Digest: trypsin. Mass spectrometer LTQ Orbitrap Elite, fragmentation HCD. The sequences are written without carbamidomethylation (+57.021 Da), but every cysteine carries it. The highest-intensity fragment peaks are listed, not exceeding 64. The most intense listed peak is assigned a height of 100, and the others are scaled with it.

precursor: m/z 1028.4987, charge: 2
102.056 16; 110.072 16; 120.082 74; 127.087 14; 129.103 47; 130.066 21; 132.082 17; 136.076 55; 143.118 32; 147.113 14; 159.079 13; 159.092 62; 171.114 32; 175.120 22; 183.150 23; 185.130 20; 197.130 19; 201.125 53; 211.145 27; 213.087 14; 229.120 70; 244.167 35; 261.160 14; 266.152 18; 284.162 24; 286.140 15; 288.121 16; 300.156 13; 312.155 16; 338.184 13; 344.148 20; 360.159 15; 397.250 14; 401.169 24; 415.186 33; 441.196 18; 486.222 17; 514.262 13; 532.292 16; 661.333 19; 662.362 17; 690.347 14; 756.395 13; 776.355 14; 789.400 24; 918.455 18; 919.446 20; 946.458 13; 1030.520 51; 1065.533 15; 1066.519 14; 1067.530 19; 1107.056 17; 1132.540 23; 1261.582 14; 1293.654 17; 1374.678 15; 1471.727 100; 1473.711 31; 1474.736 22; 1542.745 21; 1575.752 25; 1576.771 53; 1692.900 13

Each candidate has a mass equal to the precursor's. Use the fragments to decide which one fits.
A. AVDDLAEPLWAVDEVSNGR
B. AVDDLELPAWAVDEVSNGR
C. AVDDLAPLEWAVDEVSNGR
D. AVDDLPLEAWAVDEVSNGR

Selected: C, AVDDLAPLEWAVDEVSNGR.

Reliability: probable, 90%
Ions assigned: 102.056 Imm-E, 143.118 a2, 159.092 Imm-W, 171.114 b2, 175.120 y1, 286.140 b3, 300.156 internal DLA, 344.148 internal DDL, 401.169 b4, 415.186 internal DDLA, 532.292 y5, 661.333 y6, 776.355 y7, 946.458 y9, 1132.540 y10, 1261.582 y11, 1374.678 y12, 1471.727 y13, 1542.745 y14